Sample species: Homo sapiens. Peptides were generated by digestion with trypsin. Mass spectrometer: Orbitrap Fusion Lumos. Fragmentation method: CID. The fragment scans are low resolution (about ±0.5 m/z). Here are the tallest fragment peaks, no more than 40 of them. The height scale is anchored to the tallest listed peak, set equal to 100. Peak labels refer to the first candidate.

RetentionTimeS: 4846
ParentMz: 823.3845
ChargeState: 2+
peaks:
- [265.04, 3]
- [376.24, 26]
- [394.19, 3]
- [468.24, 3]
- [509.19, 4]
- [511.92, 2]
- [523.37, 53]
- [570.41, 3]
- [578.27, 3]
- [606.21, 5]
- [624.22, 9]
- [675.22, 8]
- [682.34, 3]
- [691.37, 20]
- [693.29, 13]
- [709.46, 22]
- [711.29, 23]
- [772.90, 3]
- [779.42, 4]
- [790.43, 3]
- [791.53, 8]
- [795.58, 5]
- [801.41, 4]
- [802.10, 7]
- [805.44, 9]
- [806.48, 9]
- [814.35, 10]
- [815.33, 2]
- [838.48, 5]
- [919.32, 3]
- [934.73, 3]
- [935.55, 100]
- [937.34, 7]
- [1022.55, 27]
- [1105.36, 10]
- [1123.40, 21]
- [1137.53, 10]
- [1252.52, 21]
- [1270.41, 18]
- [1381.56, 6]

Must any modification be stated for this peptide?
Yes (a TMT 6/10/11-plex tag on K11).

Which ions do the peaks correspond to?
{"265.04": "b2+", "376.24": "y1+", "394.19": "b3+", "468.24": "y5++", "509.19": "b4+", "511.92": "y6++", "523.37": "y2+", "606.21": "b5-H2O+", "624.22": "b5+", "682.34": "y9-H2O++", "691.37": "y3-H2O+ or y9++", "693.29": "b6-H2O+", "709.46": "y3+", "711.29": "b6+", "772.90": "y10++", "790.43": "b7-H2O+", "814.35": "parent-H2O++", "838.48": "y4+", "919.32": "b8-H2O+", "935.55": "y5+", "937.34": "b8+", "1022.55": "y6+", "1105.36": "b9-H2O+", "1123.40": "b9+", "1137.53": "y7+", "1252.52": "y8+ or b10-H2O+", "1270.41": "b10+", "1381.56": "y9+"}

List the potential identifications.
{"TYEDDSPEWFK(+229.16)": 0.99}

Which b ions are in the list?
b2, b3, b4, b5, b6, b8, b9 and b10.

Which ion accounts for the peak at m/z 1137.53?
Identity of m/z 1137.53: y7+ - the last 7 residues (DSPEWFK), charge 1+.

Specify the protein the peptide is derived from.
Coagulation factor V (F5, P12259), residues 1685 to 1695.

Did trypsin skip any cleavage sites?
There are none.